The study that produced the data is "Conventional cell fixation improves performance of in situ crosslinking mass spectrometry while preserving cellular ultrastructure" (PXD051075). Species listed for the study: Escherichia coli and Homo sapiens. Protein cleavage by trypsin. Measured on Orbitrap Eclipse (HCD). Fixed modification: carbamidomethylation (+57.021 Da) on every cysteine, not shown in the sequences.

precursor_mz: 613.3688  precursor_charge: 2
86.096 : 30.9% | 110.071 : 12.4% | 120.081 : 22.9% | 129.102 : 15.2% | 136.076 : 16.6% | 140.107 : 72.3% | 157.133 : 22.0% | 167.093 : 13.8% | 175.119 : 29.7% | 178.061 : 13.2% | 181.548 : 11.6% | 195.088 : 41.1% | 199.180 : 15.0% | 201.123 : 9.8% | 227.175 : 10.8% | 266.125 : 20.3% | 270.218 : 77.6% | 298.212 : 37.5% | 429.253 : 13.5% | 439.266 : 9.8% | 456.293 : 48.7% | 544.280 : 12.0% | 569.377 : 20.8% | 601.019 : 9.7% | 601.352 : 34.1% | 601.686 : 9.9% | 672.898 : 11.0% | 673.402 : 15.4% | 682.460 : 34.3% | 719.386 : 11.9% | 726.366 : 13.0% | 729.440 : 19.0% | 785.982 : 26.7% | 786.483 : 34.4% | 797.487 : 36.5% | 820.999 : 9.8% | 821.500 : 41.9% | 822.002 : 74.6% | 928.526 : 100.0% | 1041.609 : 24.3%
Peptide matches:
- K[Propionyl]LMDLLPK[Propionyl]R, good
Mods: propionylation on K1 and propionylation on K8
Theoretical neutral mass: 1224.7264 Da
Error: -2.7 ppm
Matched intensity: 48%
Species: Homo sapiens
Stretches of unproven order: P7-K8
Interpreted peaks:
imm(L/I) 86.096
a1 157.133
y1 175.119
LL-28 internal 199.180
LL internal 227.175
a2 270.218
b2 298.212
b3 429.253
y3-17 439.266
y3 456.293
b4 544.280
y4 569.377
y5 682.460
y6 797.487
y7 928.526
y8 1041.609